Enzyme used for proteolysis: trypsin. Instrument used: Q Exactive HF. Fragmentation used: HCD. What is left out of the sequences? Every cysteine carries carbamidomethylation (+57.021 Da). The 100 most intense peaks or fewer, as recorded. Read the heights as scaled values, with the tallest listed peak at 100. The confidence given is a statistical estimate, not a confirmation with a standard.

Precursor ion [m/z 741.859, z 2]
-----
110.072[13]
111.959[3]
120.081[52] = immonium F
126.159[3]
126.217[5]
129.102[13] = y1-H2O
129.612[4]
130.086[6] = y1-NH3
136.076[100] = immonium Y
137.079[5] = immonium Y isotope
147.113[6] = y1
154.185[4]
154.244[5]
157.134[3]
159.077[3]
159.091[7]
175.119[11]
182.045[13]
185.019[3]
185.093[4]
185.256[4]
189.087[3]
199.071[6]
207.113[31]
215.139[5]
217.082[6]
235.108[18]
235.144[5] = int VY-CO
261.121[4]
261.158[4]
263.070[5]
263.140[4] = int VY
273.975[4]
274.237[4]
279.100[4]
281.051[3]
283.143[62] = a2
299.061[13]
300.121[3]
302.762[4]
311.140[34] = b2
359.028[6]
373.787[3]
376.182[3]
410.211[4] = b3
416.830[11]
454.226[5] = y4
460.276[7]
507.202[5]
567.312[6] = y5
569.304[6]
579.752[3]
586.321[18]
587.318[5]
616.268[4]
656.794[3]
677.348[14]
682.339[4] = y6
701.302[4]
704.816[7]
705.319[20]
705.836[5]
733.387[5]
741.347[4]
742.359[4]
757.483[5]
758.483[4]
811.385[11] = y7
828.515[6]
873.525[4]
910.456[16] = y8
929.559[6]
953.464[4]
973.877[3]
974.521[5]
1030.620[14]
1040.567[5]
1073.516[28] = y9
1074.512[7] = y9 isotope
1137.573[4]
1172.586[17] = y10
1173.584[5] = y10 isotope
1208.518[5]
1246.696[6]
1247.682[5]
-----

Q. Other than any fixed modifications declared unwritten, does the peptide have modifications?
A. Nope.

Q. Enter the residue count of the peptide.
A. It contains 12 residues.

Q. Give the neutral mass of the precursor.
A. Taking the proton mass 1.00728 off the m/z and then multiplying by 2 gives 1481.703 Da.

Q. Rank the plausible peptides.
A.
1) YFVYVEDLSGYK | confident
Another precursor seems to contribute: YASETTAALIAELK, charge 2, m/z 740.90; its peaks: b2 235.108, y4 460.276, y7 757.483, y8 828.515, y10 1030.620, y12 1246.696